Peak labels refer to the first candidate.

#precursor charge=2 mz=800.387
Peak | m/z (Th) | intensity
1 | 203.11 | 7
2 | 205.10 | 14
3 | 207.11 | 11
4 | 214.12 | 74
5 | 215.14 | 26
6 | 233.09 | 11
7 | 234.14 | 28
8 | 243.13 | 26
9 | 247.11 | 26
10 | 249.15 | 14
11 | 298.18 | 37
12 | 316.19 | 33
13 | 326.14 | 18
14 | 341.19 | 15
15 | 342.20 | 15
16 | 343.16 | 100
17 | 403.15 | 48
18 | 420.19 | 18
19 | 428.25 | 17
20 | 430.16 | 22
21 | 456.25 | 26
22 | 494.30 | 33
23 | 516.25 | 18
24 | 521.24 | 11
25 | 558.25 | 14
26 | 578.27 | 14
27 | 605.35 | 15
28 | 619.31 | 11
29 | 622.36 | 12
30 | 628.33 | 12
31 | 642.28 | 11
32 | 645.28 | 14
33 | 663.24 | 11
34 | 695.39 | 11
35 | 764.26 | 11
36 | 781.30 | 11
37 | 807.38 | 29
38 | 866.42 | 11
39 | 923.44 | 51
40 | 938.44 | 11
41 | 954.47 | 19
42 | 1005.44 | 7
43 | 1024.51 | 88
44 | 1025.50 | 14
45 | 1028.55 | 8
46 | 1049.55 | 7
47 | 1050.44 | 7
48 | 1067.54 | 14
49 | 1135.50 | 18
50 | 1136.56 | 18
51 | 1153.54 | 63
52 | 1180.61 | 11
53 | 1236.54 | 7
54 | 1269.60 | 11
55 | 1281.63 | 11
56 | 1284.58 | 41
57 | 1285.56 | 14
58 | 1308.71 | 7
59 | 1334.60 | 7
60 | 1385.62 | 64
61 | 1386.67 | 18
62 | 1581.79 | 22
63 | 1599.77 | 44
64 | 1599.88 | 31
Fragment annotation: 1024.51 (y9) | 1385.62 (y12) | 1153.54 (y10) | 923.44 (y8) | 1284.58 (y11) | 298.18 (b3-H2O) | 316.19 (b3) | 494.30 (y4) | 215.14 (b2) | 558.25 (b5-H2O) | 622.36 (y5) | 866.42 (y7)
Candidate sequences: {"TITMETGDEQLFSK": 0.99}
Mods: none | Molecular formula: C68H110N16O26S | Monoisotopic mass: 1598.7498 Da | Explained intensity: 33% | Bond coverage: 8 of 13 | Residues whose order the peaks leave open: T1-I2, D8-E9, L11-K14

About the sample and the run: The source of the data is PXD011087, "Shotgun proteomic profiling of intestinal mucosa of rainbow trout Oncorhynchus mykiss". The sample was taken from Oncorhynchus mykiss. Sample conditions: material: posterior intestinal mucosa; treatment: Yersinia ruckeri biotype 2 (A7959-11) bath exposure; time: 3 days post exposure; extract: FASP tryptic digest. Protein digestion was performed with trypsin. Data acquired on TripleTOF 5600.